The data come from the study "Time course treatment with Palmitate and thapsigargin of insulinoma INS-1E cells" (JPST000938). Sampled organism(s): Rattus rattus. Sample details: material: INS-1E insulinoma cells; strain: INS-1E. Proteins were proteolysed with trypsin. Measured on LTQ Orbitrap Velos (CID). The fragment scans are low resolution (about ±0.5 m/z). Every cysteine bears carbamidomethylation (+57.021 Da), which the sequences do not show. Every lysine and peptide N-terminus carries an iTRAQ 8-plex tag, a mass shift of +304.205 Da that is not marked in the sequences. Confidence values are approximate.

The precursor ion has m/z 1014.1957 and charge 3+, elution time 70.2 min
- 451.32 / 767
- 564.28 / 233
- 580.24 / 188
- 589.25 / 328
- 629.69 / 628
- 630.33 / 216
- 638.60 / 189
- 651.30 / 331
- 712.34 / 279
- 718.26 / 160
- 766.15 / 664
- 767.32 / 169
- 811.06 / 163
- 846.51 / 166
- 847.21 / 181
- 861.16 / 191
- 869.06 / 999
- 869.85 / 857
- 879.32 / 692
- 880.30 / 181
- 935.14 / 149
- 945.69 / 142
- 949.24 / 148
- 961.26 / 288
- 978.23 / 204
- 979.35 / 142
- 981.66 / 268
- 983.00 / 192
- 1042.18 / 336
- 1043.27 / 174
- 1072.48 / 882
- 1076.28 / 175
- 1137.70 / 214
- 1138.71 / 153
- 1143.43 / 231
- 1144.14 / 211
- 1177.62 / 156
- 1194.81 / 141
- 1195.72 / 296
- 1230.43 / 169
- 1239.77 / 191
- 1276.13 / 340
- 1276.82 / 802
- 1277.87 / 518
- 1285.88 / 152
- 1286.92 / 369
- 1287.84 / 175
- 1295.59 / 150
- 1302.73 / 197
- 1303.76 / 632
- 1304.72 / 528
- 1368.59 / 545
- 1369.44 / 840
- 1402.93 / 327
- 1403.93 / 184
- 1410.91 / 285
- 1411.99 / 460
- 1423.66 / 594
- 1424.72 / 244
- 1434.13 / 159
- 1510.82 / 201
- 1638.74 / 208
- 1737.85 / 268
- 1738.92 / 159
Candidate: VNAEGSVDTVFSQVCTYLDSLK
Reliability: near certain
Competing matches: none
Modifications: only the fixed ones | Monoisotopic mass: 3039.5684 Da | Share of listed intensity explained: 51% | Backbone bonds with an ion: 14 of 21 | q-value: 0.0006 | Measured neutral mass: 3039.565 Da
Labelled peaks:
  451.32 y1
  564.28 y2
  589.25 b3
  651.30 y3
  712.34 b11(2+)
  718.26 b4
  766.15 y4 or y10(2+)
  811.06 b13-H2O(2+)
  869.06 b14(2+)
  879.32 y5
  880.30 y5 iso1
  949.24 b15(2+)
  961.26 b7
  983.00 y14(2+)
  1072.48 b17-H2O(2+)
  1076.28 b8
  1143.43 y7
  1177.62 b9
  1195.72 b19(2+)
  1295.59 b21(2+)
  1303.76 y8
  1304.72 y8 iso1
  1402.93 y9
  1403.93 y9 iso1
  1423.66 b11
  1424.72 b11 iso1
  1510.82 b12
  1638.74 b13
  1737.85 b14
  1738.92 b14 iso1